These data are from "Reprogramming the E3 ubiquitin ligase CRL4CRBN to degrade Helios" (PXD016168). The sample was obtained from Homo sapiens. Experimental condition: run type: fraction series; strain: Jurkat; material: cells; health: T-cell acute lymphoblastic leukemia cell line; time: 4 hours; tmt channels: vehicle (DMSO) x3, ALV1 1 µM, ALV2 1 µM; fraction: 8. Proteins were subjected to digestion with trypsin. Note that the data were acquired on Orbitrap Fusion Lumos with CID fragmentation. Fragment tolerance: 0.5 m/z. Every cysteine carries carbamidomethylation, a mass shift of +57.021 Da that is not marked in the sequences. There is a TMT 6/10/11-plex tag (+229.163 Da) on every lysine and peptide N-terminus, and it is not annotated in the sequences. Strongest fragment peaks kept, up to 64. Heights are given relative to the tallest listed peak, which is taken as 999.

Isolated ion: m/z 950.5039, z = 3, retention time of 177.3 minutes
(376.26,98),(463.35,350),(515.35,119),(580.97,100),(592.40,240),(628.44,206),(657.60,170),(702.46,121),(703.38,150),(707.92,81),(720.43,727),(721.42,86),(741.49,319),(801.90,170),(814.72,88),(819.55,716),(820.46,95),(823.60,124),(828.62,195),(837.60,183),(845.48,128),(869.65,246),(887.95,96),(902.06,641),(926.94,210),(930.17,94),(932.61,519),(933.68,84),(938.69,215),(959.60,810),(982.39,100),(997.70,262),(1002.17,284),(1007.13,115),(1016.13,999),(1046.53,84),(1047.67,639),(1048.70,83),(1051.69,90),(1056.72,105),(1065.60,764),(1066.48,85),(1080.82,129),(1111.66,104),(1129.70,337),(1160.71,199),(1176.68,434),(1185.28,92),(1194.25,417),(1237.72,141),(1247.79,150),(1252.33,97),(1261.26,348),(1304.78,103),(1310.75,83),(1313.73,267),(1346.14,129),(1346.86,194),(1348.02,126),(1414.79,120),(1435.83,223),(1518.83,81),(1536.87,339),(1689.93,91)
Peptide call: VWLLQQYSGMTHEDIVQESK
Estimated probability: 0.99
Elemental formula: C122[13C]8H203N29[15N]2O38S
Calculated monoisotopic mass: 2848.4835 Da
Explained intensity: 87%
Bond coverage: 19 of 19
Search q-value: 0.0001
Source protein: Zinc finger CCCH domain-containing protein 7B (ZC3H7B, Q9UGR2)
Protein positions: 642-661
Organism: Homo sapiens
Identified fragments: 1016.13: b15²⁺; 959.60: b14²⁺; 1065.60: b16²⁺; 720.43: y4; 819.55: y5; 902.06: b13²⁺; 1047.67: y7; 932.61: y6; 1176.68: y8; 1194.25: b18²⁺; 463.35: y2; 1261.26: y19²⁺; 1536.87: b11; 1129.70: b17²⁺; 741.49: b4; 1313.73: y9; 997.70: b6; 869.65: b5; 592.40: y3; 1435.83: b10; 926.94: y14²⁺; 628.44: b3; 1160.71: b7; 828.62: b12-H2O²⁺; 837.60: b12²⁺; 657.60: y9²⁺; 801.90: y12²⁺; 703.38: y4-NH3; 1247.79: b8; 1237.72: b19²⁺; 845.48: y13²⁺; 702.46: y4-H2O; 1414.79: y10; 515.35: b2; 1007.13: b15-H2O²⁺; 1056.72: b16-H2O²⁺; 1111.66: y17²⁺; 1304.78: b9; 376.26: y1; 1252.33: y19-H2O²⁺; 820.46: y5+i; 1185.28: b18-H2O²⁺; 1689.93: y13; 721.42: y4+i; 933.68: y6+i; 1048.70: y7+i; 707.92: y10²⁺; 1518.83: b11-H2O